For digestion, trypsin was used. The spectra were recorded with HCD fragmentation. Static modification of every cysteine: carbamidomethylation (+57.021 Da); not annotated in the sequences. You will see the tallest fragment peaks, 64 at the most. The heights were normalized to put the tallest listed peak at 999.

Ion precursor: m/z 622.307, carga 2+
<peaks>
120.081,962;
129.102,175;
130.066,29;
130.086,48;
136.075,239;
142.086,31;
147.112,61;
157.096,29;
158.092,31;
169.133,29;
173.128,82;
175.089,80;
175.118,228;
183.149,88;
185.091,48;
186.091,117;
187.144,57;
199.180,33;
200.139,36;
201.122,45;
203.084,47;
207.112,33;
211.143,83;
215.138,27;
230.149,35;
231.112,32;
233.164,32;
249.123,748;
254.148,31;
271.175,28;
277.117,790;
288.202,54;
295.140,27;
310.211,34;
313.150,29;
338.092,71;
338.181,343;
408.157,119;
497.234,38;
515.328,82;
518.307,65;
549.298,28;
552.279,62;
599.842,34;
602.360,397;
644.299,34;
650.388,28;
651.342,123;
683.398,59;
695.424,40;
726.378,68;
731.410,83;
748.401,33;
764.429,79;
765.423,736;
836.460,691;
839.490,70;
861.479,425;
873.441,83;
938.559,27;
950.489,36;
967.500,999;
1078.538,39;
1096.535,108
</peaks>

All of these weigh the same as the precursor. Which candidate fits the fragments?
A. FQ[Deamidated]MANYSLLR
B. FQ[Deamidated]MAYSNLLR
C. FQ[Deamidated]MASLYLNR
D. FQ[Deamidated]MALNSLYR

B, namely FQ[Deamidated]MAYSNLLR.

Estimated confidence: 0.99
Annotation: 120.081: imm(F); 136.075: imm(Y); 158.092: y1-17; 175.089: internal-MA-28; 175.118: y1; 203.084: internal-MA; 249.123: a2; 271.175: y2-17; 277.117: b2; 288.202: y2; 408.157: b3; 515.328: y4; 602.360: y5; 748.401: y6-17; 765.423: y6; 836.460: y7; 967.500: y8; 1078.538: y9-18; 1096.535: y9
Likely also present: TKPSPSQFMPLVVDYR [z=3] - 230.149: b2; 338.181: y2; 552.279: y4; 651.342: y5; 726.378: b7; 764.429: y6; 861.479: y7; 873.441: b8